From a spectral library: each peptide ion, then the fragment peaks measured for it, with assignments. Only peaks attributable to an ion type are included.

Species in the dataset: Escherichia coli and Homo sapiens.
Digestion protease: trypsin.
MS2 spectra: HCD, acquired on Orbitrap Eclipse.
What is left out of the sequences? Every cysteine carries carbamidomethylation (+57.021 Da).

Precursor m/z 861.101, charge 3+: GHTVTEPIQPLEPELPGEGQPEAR
-----
[175.119, 7] <y1>
[183.149, 23] <internal-PI-CO>
[195.087, 5] <b2>
[199.108, 8] <internal-EP-CO>
[211.144, 23] <internal-PI>
[227.102, 33] <internal-EP>
[243.134, 5] <internal-LE>
[246.156, 9] <y2>
[284.124, 5] <internal-PGE>
[296.135, 7] <b3>
[339.203, 18] <internal-PIQ>
[340.187, 53] <internal-EPI>
[361.677, 6] <b7++>
[377.193, 5] <b4-H2O>
[469.205, 5] <internal-PGEGQ>
[470.728, 30] <y9++>
[472.252, 19] <y4>
[527.270, 5] <y10++>
[566.283, 5] <internal-PLEPE>
[607.284, 16] <b6-H2O>
[625.294, 31] <b6>
[640.319, 7] <y12++>
[657.331, 16] <y6>
[678.383, 5] <internal-PIQPLE>
[817.420, 5] <b8-H2O>
[835.430, 14] <b8>
[843.396, 12] <y8>
[940.447, 100] <y9>
[945.479, 8] <b9-H2O>
[963.489, 43] <b9>
[1053.531, 11] <y10>
[1173.618, 5] <b11>
[1279.626, 60] <y12>
[1280.628, 76] <y12 isotope>
[1302.668, 20] <b12>
[1303.668, 25] <b12 isotope>
[1408.667, 8] <y13>
[1409.672, 11] <y13 isotope>
[1618.802, 7] <y15>
[1619.808, 13] <y15 isotope>
-----
Certainty: high

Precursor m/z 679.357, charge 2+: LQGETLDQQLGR
-----
[143.118, 9] <internal-LG-CO>
[171.113, 3] <internal-LG>
[175.119, 9] <y1>
[214.155, 3] <a2>
[225.123, 13] <b2-NH3>
[232.140, 11] <y2>
[242.150, 31] <b2>
[299.172, 8] <b3>
[315.130, 3] <internal-QGE>
[345.225, 5] <y3>
[400.219, 4] <a4>
[428.214, 3] <b4>
[473.284, 6] <y4>
[584.315, 3] <y5-NH3>
[601.342, 19] <y5>
[613.811, 12] <y11-H2O++>
[670.850, 3] <precursor-NH3++>
[716.368, 23] <y6>
[829.453, 15] <y7>
[930.501, 26] <y8>
[1059.542, 9] <y9>
[1098.553, 5] <y10-H2O>
[1099.538, 3] <y10-NH3>
[1100.547, 3] <y10-NH3 isotope>
[1116.563, 100] <y10>
[1227.595, 7] <y11-NH3>
-----
Certainty: high

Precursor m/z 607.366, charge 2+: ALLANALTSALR
-----
[86.096, 50] <imm. L/I>
[157.133, 53] <a2>
[175.119, 19] <y1>
[185.128, 77] <b2>
[199.180, 77] <internal-LL-CO>
[227.175, 76] <internal-LL>
[257.125, 6] <internal-ANA>
[298.212, 45] <b3>
[299.171, 13] <internal-LAN>
[359.240, 6] <y3>
[369.250, 9] <b4>
[370.209, 10] <internal-LANA>
[446.272, 18] <y4>
[466.268, 14] <b5-NH3>
[537.303, 7] <b6-NH3>
[547.320, 52] <y5>
[554.329, 6] <b6>
[660.403, 58] <y6>
[731.441, 41] <y7>
[845.483, 98] <y8>
[899.493, 9] <y9-NH3>
[916.519, 100] <y9>
[1029.603, 42] <y10>
-----
Certainty: high